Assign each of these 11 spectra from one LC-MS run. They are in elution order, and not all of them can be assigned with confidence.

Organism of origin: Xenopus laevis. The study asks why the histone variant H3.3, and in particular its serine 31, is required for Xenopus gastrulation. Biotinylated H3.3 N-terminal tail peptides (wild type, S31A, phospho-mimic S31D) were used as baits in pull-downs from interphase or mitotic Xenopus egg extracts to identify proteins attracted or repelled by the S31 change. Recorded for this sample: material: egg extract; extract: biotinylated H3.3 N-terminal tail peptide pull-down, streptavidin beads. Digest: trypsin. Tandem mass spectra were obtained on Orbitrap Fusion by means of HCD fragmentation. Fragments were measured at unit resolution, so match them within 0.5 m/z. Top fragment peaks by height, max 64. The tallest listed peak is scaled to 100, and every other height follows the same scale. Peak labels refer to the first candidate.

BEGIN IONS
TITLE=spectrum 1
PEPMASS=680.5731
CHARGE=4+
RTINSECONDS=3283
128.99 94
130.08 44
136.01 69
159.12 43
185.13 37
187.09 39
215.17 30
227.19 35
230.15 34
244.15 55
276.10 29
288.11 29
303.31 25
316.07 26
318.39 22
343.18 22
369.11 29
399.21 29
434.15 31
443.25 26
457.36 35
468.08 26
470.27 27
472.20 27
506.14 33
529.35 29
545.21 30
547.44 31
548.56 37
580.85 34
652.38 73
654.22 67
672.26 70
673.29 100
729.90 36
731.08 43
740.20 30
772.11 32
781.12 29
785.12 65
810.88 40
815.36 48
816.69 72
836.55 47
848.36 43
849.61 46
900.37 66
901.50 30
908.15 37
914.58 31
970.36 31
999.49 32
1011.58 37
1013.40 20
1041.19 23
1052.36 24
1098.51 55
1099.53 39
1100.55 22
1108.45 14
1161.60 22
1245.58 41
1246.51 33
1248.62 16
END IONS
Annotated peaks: Imm-Y 136.01; a2 215.17; y2 303.31; b3 399.21; y4-NH3 472.20; b6 672.26; y13^2+ 781.12; y14^2+ 816.69; y7 848.36; b8 900.37; b8 isotope 901.50; y8 1011.58; y9 1098.51; y9 isotope 1099.53; y10 1245.58; y10 isotope 1246.51
Top candidate: ELREGSLDSTATDVFSYTEEGEKR (high)
Precursor error: +0.5 ppm
Precursor neutral mass: 2718.263 Da
Order taken from the database: E1-R3, E4-S6, L7-D8, S9-T10, T12-V14, T18-E22, K23-R24

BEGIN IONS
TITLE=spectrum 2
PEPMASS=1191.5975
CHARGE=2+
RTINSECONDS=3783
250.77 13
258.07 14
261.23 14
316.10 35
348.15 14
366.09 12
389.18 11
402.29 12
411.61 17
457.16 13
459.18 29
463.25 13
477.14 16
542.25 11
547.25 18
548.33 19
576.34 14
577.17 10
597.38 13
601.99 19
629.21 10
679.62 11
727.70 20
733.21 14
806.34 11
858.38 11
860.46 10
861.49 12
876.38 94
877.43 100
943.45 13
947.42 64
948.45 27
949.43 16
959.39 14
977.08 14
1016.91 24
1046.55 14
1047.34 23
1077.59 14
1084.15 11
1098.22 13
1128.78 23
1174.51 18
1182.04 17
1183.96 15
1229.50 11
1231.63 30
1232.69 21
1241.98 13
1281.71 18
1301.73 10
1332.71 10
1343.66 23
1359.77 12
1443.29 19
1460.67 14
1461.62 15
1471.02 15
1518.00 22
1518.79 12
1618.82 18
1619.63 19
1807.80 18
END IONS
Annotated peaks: y2-H2O 258.07; b2 261.23; b3 348.15; y3 389.18; b4-H2O 459.18; b4 477.14; y5 547.25; a5 548.33; b5 576.34; y8-H2O 858.38; y18^2+ 860.46; y8 876.38; y9 947.42; y9 isotope 948.45; y10 1046.55; y12 1174.51; y13 1231.63; y13 isotope 1232.69; y14 1359.77; y15 1460.67; y15 isotope 1461.62; y17 1618.82; y17 isotope 1619.63; a19 1807.80
Top candidate: FLSEVSTTGTQGGAVAPMTGTIEK (high)
Precursor error: +0.8 ppm
Precursor neutral mass: 2381.180 Da
Order taken from the database: F1-L2, T8-G9, G13-A14, P17-T19, G20-T21, I22-K24

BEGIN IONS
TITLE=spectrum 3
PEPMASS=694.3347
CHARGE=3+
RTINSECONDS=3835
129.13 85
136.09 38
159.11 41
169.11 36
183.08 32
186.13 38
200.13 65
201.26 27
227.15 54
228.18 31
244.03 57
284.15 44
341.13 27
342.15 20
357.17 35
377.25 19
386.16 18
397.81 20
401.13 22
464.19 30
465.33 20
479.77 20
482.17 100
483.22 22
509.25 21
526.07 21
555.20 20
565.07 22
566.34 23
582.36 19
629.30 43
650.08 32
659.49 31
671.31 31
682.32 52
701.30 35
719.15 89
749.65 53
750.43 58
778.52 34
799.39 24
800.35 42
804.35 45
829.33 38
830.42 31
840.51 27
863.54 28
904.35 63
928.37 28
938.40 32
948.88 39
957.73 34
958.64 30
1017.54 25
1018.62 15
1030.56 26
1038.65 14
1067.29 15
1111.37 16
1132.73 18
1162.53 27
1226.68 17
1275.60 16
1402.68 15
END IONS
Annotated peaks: y1-H2O 129.13; Imm-W 159.11; b2 186.13; y2 284.15; y10^3+ 397.81; y4 482.17; y4 isotope 483.22; b5-NH3 509.25; b5 526.07; a6 555.20; y6 682.32; y13^2+ 701.30; y14^2+ 749.65; y15^2+ 778.52; b16^2+ 800.35; y7 829.33; y18^2+ 948.88
Top candidate: GQGPWGPPGGEMTFSIPTHK (fairly high)
Precursor error: -0.7 ppm
Precursor neutral mass: 2079.982 Da
Order taken from the database: G1-Q2, G3-W5, P8-G10, E11-T13, S15-I16, P17-T18, H19-K20

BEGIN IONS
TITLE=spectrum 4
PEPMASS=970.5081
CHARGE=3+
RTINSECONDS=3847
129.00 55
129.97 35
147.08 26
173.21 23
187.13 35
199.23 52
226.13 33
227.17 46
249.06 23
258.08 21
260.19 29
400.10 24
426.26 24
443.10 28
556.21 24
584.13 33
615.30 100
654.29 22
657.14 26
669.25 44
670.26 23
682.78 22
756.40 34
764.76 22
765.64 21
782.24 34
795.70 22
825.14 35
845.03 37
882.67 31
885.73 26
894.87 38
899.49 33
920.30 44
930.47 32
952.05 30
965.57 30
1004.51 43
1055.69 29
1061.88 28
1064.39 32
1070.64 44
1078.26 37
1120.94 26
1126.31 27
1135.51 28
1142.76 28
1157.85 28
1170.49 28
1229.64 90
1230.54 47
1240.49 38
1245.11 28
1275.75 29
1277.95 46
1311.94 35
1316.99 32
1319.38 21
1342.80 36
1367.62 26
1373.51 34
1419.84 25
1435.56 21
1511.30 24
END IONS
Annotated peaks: y1-H2O 129.00; y1 147.08; a2 199.23; b2 227.17; y2 260.19; y4-NH3 443.10; y5-NH3 556.21; y11^2+ 615.30; b7 669.25; b7 isotope 670.26; b13^2+ 682.78; b8 782.24; y17^2+ 894.87; y9 1004.51; y20-H2O^2+ 1055.69; y20^2+ 1064.39; y21^2+ 1120.94; y11 1229.64; y11 isotope 1230.54; y25^2+ 1277.95; y13 1373.51; b14 1435.56
Top candidate: ILEGGAQIPDKLEATGSPQSSQELAELK (fairly high)
Precursor error: -0.2 ppm
Precursor neutral mass: 2908.502 Da
Order taken from the database: G4-Q7, P9-K11, L12-E13, G16-S17, P18-Q19, S20-E26

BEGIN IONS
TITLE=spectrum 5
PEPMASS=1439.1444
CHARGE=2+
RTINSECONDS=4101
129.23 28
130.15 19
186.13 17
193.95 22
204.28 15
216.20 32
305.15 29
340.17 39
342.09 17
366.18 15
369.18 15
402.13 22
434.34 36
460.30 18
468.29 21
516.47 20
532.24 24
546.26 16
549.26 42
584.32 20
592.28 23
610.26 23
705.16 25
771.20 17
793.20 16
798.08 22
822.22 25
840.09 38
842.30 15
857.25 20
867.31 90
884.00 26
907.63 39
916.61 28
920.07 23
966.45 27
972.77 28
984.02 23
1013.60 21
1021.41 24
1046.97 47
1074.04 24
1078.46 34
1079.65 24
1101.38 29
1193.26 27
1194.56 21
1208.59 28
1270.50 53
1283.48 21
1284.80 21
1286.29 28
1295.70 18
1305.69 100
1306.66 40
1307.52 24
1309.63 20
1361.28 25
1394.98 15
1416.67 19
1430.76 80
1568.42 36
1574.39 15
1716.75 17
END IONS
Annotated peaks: y3 305.15; b4-H2O 366.18; y4 434.34; y5-NH3 532.24; y5 549.26; b6-H2O 610.26; y8 867.31; y9 966.45; y11 1208.59; y12 1305.69; y12 isotope 1306.66
Top candidate: ASKPEDIEEEDDDVPELVGNFDEASK (fairly high)
Precursor error: +0.7 ppm
Precursor neutral mass: 2876.274 Da
Order taken from the database: A1-V14, E16-L17, G19-F21, A24-K26

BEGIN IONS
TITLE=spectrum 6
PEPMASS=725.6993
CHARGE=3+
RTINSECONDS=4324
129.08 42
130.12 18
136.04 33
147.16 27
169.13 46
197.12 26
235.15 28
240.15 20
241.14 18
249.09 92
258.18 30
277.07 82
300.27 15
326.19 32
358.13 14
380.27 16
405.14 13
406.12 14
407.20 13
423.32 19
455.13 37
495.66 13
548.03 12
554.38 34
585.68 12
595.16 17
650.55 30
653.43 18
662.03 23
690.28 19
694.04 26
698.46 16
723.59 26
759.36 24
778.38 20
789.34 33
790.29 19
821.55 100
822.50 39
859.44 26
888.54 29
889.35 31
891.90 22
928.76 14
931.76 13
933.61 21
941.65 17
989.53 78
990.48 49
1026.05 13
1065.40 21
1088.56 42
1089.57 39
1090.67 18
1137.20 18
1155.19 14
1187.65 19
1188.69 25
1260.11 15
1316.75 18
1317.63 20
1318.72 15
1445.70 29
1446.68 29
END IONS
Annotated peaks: a2 249.09; b2 277.07; b3 406.12; y14^3+ 548.03; y5 690.28; b12^2+ 694.04; y12^2+ 723.59; y6 789.34; y6 isotope 790.29; y14^2+ 821.55; b7 859.44; y7 888.54; y8 989.53; y8 isotope 990.48; y9 1088.56; y10 1187.65; y11 1316.75; y12 1445.70; y12 isotope 1446.68
Top candidate: FEEQPVEEVVTVVEEKER (high)
Precursor error: +0.8 ppm
Precursor neutral mass: 2174.076 Da
Order taken from the database: F1-E2, P5-V6, E14-R18

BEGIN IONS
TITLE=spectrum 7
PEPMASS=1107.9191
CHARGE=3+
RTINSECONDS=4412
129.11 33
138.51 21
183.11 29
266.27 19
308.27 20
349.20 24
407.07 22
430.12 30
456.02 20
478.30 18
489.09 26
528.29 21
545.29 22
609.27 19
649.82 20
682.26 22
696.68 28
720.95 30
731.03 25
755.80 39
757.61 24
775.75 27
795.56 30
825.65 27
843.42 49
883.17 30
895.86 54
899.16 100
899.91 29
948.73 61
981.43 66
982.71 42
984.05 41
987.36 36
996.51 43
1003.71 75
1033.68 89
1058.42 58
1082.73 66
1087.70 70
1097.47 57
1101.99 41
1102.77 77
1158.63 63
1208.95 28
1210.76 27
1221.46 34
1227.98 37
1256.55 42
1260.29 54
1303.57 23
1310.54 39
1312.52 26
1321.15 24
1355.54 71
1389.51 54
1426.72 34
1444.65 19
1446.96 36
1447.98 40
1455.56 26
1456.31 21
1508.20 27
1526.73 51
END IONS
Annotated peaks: y4 430.12; y8^2+ 456.02; y5-NH3 528.29; y5 545.29; y6 682.26; y7 795.56; b21^3+ 843.42; y16^2+ 895.86; b14^2+ 899.16; b15^2+ 948.73; y9 981.43; b16^2+ 984.05; b17^2+ 1033.68; y19^2+ 1082.73; b18^2+ 1097.47; precursor-H2O^3+ 1101.99; b9 1158.63; y11 1256.55; b22^2+ 1321.15; y12 1355.54; b23^2+ 1389.51; y13 1426.72; b24^2+ 1446.96
Top candidate: LKEREEFLLPIYHQVAVQFADLHDTPGR (low); else LKEREEFLIPIYHQVAVQFADLHDTPGR (low)
Precursor neutral mass: 3320.735 Da

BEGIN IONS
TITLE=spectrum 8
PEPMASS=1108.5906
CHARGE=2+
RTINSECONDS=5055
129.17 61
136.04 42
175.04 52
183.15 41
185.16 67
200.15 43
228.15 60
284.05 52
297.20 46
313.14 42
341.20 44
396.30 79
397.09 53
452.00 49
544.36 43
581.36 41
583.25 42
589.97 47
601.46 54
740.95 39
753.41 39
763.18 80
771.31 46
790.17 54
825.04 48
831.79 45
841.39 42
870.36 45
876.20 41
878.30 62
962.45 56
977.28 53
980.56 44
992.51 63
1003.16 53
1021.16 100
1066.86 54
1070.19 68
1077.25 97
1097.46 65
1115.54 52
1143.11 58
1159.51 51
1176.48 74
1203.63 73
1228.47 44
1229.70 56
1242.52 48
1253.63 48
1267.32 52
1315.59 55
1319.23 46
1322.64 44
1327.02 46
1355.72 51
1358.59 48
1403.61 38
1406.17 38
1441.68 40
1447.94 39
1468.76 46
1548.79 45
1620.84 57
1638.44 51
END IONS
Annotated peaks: y1 175.04; a2 200.15; b2 228.15; y6 763.18; y7 878.30; y10 1203.63
Top candidate: QVSVLAATNEVLLDQNAQFR (fairly high)
Precursor error: +3.1 ppm
Precursor neutral mass: 2215.167 Da
Order taken from the database: Q1-V2, S3-E10, V11-L13, Q15-F19

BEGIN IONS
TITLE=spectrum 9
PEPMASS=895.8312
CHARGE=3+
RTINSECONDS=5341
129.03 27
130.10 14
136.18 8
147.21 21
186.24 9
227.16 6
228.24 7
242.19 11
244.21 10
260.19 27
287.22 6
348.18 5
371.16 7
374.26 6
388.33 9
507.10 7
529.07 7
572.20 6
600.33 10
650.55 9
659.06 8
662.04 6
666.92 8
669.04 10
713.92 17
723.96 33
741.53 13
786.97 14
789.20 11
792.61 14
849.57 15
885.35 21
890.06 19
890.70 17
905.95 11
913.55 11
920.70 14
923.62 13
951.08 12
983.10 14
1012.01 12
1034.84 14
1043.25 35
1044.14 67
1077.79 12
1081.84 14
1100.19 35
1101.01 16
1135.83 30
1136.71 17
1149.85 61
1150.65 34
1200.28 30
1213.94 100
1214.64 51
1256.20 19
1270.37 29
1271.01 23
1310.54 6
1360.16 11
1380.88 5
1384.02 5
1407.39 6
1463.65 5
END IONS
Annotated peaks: b2 or y1-H2O 129.03; y4^2+ 244.21; y2 260.19; b4 287.22; y3-NH3 371.16; y3 388.33; y5 600.33; y19^3+ 723.96; precursor-H2O^3+ 890.06; b20-NH3^2+ or b20-H2O^2+ 1034.84; b20^2+ 1043.25; b21^2+ 1100.19; b22^2+ 1149.85; b23^2+ 1213.94; b24^2+ or y23-H2O^2+ 1270.37
Top candidate: GAGTDDSTLIRIIATRSEIDLVQIK (fairly high)
Precursor error: +0.3 ppm
Precursor neutral mass: 2684.472 Da
Order taken from the database: G1-T4, S7-D20, I24-K25

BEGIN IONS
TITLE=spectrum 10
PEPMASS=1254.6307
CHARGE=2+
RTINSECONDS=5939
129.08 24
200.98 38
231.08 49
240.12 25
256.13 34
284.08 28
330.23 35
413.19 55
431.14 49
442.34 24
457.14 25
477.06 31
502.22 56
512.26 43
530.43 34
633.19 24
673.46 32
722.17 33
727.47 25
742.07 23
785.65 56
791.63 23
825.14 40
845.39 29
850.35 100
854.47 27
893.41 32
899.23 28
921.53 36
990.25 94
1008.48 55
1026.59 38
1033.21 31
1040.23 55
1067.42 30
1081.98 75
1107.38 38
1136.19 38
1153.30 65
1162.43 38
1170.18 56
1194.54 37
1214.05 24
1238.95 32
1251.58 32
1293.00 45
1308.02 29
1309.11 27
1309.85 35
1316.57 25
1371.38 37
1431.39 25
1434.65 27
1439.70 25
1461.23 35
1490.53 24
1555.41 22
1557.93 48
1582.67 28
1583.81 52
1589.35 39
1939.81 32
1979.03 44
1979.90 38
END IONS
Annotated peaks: y1-H2O 129.08; b2 200.98; b3-H2O 284.08; b4-H2O 413.19; b4 431.14; y5 477.06; a5 502.22; b5-H2O 512.26; b5 530.43; y16^2+ 791.63; y8 850.35; y9 921.53; y20^2+ 990.25; y10 1008.48; y11 1107.38; y12 1194.54; y16 1582.67; y20 1979.03; y20 isotope 1979.90
Top candidate: TVTEVPADIGSMLSVSAPEFGTTAK (fairly high)
Precursor error: +0.1 ppm
Precursor neutral mass: 2507.247 Da
Order taken from the database: T1-V2, T3-E4, P6-I9, G10-L13, P18-F20, G21-K25

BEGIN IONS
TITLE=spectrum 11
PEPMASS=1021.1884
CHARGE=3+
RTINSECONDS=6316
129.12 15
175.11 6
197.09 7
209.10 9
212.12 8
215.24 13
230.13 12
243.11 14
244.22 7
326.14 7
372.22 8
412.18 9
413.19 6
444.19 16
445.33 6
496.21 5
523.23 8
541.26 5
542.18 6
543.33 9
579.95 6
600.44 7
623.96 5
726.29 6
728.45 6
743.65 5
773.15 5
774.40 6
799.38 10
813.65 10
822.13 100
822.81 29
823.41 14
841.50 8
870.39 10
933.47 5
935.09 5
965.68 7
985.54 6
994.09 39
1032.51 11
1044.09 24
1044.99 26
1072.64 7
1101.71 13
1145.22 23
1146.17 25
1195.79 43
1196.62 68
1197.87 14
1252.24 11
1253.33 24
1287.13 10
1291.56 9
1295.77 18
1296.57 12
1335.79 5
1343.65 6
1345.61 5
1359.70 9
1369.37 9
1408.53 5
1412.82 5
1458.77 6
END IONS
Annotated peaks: y1 175.11; a2 215.24; b2 243.11; b3-H2O 326.14; y6^2+ 372.22; y3 444.19; y3 isotope 445.33; y9^2+ 543.33; y6-NH3 726.29; y6 743.65; b15-H2O^2+ 799.38; y14^2+ 822.13; y15-H2O^2+ 870.39; y18^2+ or b19-H2O^2+ 1044.09; y19^2+ 1101.71; y20^2+ 1145.22; y21^2+ 1195.79; y22^2+ or b23^2+ 1252.24; y23-NH3^2+ or y23-H2O^2+ 1287.13; y23^2+ 1295.77; y11 1345.61; y24^2+ 1359.70
Top candidate: ELTQSITSDTPMDPVTFIQTLPSDLRR (high)
Precursor error: -0.1 ppm
Precursor neutral mass: 3060.543 Da
Order taken from the database: E1-L2, S5-I6, D9-D13, P14-T16, F17-I18, Q19-L21, P22-D24, L25-R26